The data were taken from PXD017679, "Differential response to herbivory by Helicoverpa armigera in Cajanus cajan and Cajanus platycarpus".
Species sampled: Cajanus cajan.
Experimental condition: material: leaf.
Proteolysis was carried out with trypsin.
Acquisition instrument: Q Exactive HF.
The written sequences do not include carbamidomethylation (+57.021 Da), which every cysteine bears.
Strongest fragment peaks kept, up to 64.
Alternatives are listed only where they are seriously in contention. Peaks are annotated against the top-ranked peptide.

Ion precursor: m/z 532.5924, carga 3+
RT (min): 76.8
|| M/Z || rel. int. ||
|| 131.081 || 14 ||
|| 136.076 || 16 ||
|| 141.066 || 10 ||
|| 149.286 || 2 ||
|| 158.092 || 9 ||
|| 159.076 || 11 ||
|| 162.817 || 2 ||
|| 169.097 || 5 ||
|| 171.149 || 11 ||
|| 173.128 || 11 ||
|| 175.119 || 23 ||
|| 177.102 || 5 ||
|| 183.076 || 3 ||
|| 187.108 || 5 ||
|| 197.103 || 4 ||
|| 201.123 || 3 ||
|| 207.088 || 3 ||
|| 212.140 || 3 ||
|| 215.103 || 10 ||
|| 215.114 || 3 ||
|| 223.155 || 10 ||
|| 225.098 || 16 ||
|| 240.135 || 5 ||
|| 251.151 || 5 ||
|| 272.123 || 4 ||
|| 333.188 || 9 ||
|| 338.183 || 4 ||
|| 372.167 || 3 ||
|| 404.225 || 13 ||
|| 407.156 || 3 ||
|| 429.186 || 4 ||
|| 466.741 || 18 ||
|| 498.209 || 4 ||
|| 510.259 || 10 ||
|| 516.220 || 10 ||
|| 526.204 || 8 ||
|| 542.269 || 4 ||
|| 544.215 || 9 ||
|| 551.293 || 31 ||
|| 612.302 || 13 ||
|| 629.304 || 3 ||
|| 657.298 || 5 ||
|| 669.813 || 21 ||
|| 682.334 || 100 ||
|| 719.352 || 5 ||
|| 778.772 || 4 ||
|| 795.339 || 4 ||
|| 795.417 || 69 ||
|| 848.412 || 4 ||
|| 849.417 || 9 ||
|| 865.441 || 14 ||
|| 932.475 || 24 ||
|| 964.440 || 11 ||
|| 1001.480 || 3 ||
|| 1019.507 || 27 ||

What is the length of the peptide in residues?
It contains 15 residues.

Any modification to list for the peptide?
No, none to report.

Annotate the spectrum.
175.119: y1 +R
333.188: y3 +TG
404.225: y4 +A
551.293: y5 +F
682.334: y6 +M
795.417: y7 +I
932.475: y8 +H
466.741: y8++
1019.507: y9 +S
510.259: y9++
612.302: y11++ +GF
669.813: y12++ +D
719.352: y13++ +V
159.076: b2 +GT
158.092: y1-NH3
215.114: y2-NH3
141.066: b2-H2O
240.135: b3-H2O
131.081: a2
173.128: int TV-CO
187.108: int VD-CO
197.103: int SH-CO
201.123: int TV
207.088: int SH-H2O
215.103: int VD
223.155: int HI-CO
225.098: int SH
251.151: int HI
272.123: int VDG
338.183: int SHI
372.167: int FSH
407.156: int DGFS
429.186: int GFSH

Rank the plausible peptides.
1. GTVDGFSHIMFATGR: 99%